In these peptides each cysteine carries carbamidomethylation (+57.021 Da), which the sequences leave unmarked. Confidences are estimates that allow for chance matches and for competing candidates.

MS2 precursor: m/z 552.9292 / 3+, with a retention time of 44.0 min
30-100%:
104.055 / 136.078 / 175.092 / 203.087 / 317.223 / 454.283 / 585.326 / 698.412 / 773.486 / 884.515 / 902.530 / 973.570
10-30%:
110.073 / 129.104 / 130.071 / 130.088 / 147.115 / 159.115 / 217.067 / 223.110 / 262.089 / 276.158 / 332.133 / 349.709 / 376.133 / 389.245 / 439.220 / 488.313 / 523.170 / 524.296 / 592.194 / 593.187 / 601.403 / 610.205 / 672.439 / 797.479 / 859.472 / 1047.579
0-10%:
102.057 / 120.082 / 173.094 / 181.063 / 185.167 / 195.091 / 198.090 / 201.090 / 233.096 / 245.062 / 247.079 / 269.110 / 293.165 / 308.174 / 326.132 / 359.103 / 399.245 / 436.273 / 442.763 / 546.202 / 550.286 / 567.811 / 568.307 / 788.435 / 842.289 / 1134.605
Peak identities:
M immonium: 104.055
H immonium: 110.073
y1-H2O: 129.104
y1-NH3: 130.088
Y immonium: 136.078
y1: 147.115
y3(2+): 159.115
HG internal: 195.091
b2-CH4SO: 198.090
b2-NH3: 245.062
b2: 262.089
MH internal: 269.110
y5(2+): 293.165
HGL internal: 308.174
y3: 317.223
MHG internal: 326.132
y6(2+): 349.709
b3-NH3: 359.103
b3: 376.133
y7(2+): 399.245
y4-H2O: 436.273
LMHG internal: 439.220
y8(2+): 442.763
y4: 454.283
b4: 523.170
y9(2+): 524.296
b5-CH4SO: 546.202
y10(2+): 567.811
y10(2+) 13C: 568.307
y5: 585.326
b5-H2O: 592.194
b5: 610.205
y6: 698.412
y7: 797.479
b7-H2O: 842.289
y8: 884.515
y9: 1047.579
y10: 1134.605
Leading candidate: M(+15.99)NNM(+15.99)SYSVLMHGLK - almost certain
Modifications: oxidation on M1 and oxidation on M4; Elemental formula: C69H113N19O22S3; Mass error: +11.3 ppm; Matched intensity: 63%; Precursor neutral mass: 1655.766 Da
Probable second peptide in the scan: MAETALVLEK, 2+, precursor 552.81. Ions: b2 203.087, y2 276.158, b3 332.133, y3 389.245, y4 488.313, y5 601.403, y6 672.439, y7 773.486, y8 902.530, y9 973.570

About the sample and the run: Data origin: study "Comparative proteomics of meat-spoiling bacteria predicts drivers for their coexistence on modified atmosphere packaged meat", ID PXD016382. Conditions of this sample: material: bacterial cells; medium: meat simulation medium; time: exponential growth phase. Digestion: trypsin. Acquired on Q Exactive HF-X with HCD.